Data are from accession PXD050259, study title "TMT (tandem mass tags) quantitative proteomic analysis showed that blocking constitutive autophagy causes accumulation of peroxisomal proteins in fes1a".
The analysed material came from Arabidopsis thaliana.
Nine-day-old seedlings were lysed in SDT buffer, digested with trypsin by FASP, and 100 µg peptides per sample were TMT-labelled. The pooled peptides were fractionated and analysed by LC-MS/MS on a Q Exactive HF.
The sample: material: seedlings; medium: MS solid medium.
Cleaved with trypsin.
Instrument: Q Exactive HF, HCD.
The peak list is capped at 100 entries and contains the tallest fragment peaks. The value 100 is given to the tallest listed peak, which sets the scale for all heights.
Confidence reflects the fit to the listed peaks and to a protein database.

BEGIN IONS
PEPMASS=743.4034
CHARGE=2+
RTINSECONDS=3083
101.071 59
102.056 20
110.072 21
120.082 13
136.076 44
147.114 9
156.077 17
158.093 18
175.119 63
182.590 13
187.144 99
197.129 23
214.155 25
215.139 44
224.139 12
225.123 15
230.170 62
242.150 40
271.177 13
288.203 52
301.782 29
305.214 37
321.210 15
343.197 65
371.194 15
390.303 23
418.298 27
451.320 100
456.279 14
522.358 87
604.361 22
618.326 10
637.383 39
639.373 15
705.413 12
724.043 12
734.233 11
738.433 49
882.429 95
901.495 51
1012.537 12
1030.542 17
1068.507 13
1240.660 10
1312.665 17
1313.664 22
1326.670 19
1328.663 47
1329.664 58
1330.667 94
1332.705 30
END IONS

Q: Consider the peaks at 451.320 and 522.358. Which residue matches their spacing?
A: The two peaks differ by 71.038; this matches alanine (A), residue mass 71.037.

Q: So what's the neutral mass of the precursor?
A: Subtract 1.00728 from the m/z and multiply the result by 2: 1484.792 Da.

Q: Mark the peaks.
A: {"451.320": "y(1)", "522.358": "y(2)", "637.383": "y(3)", "738.433": "y(4)", "901.495": "y(5)", "1030.542": "y(6)", "215.139": "b(2)", "343.197": "b(3)", "456.279": "b(4)", "197.129": "b(2)-H2O", "187.144": "a(2)", "371.194": "int QLE", "101.071": "imm. Q", "102.056": "imm. E", "136.076": "imm. Y", "305.214": "intact tag"}

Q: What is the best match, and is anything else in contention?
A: TIQLEYTDAK[TMTpro] (90%)

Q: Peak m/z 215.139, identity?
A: m/z 215.139, ion b(2), the first 2 residues (TI), charge 1+.

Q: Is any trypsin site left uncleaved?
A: None present.

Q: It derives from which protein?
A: 26S proteasome non-ATPase regulatory subunit 3 homolog A (RPN3A, Q9LNU4), residues 251 to 260 (not unique: other genes encoding it, 6).

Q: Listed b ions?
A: b2, b3 and b4.